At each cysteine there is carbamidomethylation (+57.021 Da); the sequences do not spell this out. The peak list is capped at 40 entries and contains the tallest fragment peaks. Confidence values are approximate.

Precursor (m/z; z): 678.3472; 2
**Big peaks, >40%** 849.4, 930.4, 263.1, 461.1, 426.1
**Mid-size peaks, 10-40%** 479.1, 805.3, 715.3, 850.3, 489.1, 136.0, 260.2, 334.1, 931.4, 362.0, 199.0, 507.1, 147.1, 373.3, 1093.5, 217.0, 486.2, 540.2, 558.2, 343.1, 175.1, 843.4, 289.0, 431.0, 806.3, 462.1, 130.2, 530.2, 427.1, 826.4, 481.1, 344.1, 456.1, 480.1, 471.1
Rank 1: M(ox)DYSQTQLLLK
Assignment confidence: 99%
PTMs: oxidation on M1
Precursor mass error: -0.3 ppm
Matched intensity: 39%
Bonds covered: 8 of 10
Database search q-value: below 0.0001
Species: Trichodesmium erythraeum
Neutral mass: 1354.680 Da
Order not fixed by the main ion series: M1-D2, T6-Q7
What each peak is: immonium Y (136.0) | y1 (147.1) | y2 (260.2) | b2 (263.1) | y3 (373.3) | b3 (426.1) | b3 iso1 (427.1) | y4 (486.2) | y6 (715.3) | y7-NH3 (826.4) | y7 (843.4) | y8 (930.4) | y8 iso1 (931.4) | y9 (1093.5)

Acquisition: The sample was prepared from Trichodesmium erythraeum IMS101. Sample conditions: strain: IMS101. Protein digestion was performed with trypsin. Mass spectrometer: Orbitrap Fusion. The fragment scans are low resolution (about ±0.5 m/z).